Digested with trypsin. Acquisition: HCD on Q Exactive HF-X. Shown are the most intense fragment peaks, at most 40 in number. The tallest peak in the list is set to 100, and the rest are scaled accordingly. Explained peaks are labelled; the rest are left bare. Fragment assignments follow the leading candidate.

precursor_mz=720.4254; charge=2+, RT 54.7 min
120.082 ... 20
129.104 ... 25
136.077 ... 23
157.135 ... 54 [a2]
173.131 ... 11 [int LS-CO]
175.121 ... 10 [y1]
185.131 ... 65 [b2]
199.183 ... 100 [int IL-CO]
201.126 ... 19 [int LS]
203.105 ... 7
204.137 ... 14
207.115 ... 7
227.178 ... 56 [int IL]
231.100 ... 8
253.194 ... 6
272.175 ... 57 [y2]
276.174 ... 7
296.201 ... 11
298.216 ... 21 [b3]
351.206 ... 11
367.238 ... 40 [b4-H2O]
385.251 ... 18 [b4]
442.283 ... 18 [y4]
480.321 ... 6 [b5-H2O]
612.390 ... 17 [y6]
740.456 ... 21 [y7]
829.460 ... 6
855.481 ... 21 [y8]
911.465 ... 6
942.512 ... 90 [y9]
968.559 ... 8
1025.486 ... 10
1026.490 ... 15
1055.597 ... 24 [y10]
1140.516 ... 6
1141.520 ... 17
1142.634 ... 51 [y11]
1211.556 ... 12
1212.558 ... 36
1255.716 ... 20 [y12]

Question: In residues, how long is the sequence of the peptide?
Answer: A total of 14 residues.

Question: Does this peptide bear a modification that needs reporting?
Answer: None to report.

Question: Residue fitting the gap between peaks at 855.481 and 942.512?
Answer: The gap equals 87.031 and corresponds to serine (S), which has a residue mass of 87.032.

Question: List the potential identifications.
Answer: AILSISDQGLGIPR
ID confidence: 99%

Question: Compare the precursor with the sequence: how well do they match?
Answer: The deviation from the calculated m/z of 720.4145 is +15.2 ppm.

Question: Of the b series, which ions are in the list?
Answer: b2, b3 and b4.